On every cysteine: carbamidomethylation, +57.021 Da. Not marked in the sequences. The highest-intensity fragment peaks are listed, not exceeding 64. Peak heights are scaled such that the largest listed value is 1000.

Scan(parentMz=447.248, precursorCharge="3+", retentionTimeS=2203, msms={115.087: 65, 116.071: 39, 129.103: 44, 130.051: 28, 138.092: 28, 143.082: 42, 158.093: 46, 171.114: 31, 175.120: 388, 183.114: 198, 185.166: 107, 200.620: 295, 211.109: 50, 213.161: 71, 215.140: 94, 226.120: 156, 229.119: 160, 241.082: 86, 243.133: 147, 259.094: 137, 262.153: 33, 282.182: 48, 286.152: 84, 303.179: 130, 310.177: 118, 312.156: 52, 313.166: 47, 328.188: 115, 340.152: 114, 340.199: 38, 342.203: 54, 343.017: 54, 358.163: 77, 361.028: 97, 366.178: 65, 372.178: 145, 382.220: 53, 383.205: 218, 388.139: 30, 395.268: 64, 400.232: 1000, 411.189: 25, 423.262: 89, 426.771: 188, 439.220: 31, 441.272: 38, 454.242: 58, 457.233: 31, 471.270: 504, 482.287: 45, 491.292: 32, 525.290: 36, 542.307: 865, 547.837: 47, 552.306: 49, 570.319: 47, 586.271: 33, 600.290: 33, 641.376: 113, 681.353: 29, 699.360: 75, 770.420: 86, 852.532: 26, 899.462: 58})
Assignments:
175.120 y1
303.179 y2
400.232 y3
200.620 y3^2
471.270 y4
542.307 y5
641.376 y6
770.420 y7
899.462 y8
229.119 b2
328.188 b3
441.272 b4
570.319 b5
699.360 b6
158.093 y1-NH3
286.152 y2-NH3
382.220 y3-H2O
383.205 y3-NH3
454.242 y4-NH3
211.109 b2-H2O
310.177 b3-H2O
423.262 b4-H2O
552.306 b5-H2O
681.353 b6-H2O
115.087 internal AA-CO
143.082 internal AA
171.114 internal VA
185.166 internal VI-CO
213.161 internal VI
215.140 internal IE-CO
226.120 internal PQ
241.082 internal EE-H2O
243.133 internal IE
259.094 internal EE
340.152 internal EEV-H2O
342.203 internal VIE
358.163 internal EEV
372.178 internal IEE
Candidate: EVVIEEVAAPQR
Certainty: 0.99
Alternative assignments: n/a
Mods: none | Molecular formula: C58H98N16O20 | Backbone bonds with an ion: 10 of 11 | Source protein: Kelch-like protein 34 (KLHL34, Q8N239) | Neutral mass: 1338.722 Da | Order not fixed by the main ion series: E1-V2

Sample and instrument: Species sampled: Homo sapiens. The peptides come from proteins digested with trypsin. For these spectra the fragmentation method was HCD.